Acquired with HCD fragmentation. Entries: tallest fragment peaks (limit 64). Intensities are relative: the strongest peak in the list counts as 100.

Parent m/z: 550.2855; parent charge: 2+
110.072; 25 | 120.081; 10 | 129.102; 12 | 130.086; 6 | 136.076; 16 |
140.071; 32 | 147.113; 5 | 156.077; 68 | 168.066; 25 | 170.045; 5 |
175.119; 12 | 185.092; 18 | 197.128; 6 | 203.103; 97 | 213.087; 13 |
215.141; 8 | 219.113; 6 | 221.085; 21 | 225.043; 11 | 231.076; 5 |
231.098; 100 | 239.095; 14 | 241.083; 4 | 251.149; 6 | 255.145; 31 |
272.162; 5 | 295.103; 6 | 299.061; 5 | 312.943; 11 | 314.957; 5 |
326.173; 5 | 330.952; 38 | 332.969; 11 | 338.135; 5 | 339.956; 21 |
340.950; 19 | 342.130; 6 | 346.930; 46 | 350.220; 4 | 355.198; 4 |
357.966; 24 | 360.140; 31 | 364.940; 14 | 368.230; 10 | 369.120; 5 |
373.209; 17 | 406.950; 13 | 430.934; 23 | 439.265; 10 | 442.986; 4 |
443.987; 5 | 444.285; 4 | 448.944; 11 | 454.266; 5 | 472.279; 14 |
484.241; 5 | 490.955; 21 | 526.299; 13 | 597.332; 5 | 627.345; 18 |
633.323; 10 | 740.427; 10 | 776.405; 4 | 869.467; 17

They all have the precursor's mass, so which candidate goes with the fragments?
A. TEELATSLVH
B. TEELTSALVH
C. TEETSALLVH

(B)
Matched ions (b and y): 8 for A, 10 for B and 7 for C.

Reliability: 0.99
Interpreted peaks:
156.077 → y1+
255.145 → y2+
368.230 → y3+
439.265 → y4+
526.299 → y5+
627.345 → y6+
740.427 → y7+
869.467 → y8+
231.098 → b2+
360.140 → b3+
350.220 → y3-H2O+
213.087 → b2-H2O+
342.130 → b3-H2O+
203.103 → a2+
197.128 → internal LT-H2O
215.141 → internal LT
272.162 → internal SAL
373.209 → internal LTSA
110.072 → immonium H